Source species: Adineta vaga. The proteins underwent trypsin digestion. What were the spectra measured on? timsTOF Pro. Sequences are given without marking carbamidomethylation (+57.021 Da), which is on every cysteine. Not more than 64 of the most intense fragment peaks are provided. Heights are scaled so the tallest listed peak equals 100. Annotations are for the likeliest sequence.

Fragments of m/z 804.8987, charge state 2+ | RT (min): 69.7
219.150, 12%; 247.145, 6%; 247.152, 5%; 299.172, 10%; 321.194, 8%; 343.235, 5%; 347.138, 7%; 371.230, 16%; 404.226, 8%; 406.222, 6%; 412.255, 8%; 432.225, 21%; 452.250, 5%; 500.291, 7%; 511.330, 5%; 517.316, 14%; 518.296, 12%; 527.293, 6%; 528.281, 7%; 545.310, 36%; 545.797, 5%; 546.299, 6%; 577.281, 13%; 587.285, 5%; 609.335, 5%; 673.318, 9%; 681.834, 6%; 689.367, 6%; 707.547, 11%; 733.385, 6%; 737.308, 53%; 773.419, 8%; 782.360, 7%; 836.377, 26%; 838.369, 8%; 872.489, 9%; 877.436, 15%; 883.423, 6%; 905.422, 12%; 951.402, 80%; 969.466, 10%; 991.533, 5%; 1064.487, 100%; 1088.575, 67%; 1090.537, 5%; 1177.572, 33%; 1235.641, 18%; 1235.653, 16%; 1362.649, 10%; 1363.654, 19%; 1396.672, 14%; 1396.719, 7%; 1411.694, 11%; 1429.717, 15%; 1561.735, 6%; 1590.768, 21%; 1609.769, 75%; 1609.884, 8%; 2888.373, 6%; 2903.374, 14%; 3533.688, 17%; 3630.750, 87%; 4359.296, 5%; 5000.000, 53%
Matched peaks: 219.15 = a2 | 247.15 = b2 | 299.17 = internal GQI | 412.26 = internal GQII | 432.23 = b4 | 517.32 = a5 | 527.29 = b5-H2O | 528.28 = b5-NH3 | 545.31 = b5 | 577.28 = y5 | 673.32 = y12-NH3++ | 681.83 = y12++ | 737.31 = y6 | 773.42 = b7 | 836.38 = y7 | 872.49 = b8 | 951.40 = y8 | 1064.49 = y9 | 1177.57 = y10 | 1362.65 = y12
Call: FVGQIIDVCGDVMR 99%
Modifications: only the fixed ones; Monoisotopic mass: 1607.7800 Da; Precursor error: +1.8 ppm; Cleavages seen: 7 of 13; Residues the ladder does not order: F1-V2, G3-Q4, G10-R14